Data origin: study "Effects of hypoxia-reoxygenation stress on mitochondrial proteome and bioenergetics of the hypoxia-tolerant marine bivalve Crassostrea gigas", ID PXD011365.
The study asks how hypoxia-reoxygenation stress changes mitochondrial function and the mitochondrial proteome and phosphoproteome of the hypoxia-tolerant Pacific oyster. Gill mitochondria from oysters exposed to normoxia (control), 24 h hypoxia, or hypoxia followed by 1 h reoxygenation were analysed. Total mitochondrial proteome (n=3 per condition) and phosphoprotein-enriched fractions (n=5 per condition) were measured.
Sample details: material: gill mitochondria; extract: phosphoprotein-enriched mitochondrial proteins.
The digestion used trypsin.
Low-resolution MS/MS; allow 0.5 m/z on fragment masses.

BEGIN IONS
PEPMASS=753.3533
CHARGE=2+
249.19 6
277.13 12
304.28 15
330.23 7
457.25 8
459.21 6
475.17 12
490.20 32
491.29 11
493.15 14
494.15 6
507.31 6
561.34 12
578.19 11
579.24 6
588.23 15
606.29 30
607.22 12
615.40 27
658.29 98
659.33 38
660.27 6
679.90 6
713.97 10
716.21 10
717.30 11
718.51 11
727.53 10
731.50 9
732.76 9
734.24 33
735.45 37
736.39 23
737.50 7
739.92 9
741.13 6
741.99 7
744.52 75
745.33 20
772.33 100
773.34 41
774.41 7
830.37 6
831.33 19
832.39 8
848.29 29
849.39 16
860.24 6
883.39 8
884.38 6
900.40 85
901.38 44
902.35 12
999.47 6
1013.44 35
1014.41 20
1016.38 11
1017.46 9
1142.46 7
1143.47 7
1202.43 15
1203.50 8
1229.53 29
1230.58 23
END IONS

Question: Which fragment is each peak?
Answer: 490.20 = y3, 561.34 = y4, 658.29 = y5, 772.33 = y6, 900.40 = y7, 1013.44 = y8, 507.31 = y8^2+, 1142.46 = y9, 1229.53 = y10, 615.40 = y10^2+, 679.90 = y11^2+, 277.13 = b2, 493.15 = b4, 606.29 = b5, 734.24 = b6, 848.29 = b7, 1016.38 = b9, 1202.43 = b10, 883.39 = y7-NH3, 475.17 = b4-H2O, 588.23 = b5-H2O, 716.21 = b6-H2O, 717.30 = b6-NH3, 830.37 = b7-H2O, 831.33 = b7-NH3, 999.47 = b9-NH3, 249.19 = a2, 578.19 = a5, 744.52 = p-H2O^2+, 491.29 = y3 isotope, 494.15 = b4 isotope, 607.22 = b5 isotope, 659.33 = y5 isotope, 773.34 = y6 isotope, 832.39 = b7-NH3 isotope, 849.39 = b7 isotope, 901.38 = y7 isotope, 1014.41 = y8 isotope, 1017.46 = b9 isotope, 1203.50 = b10 isotope, 1230.58 = y10 isotope

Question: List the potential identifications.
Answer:
#1 FESEIQNPAWER (near certain)

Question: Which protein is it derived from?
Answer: Integrin beta (A0A8W8ML54), residues 755 to 766 (shared; other genes: 2).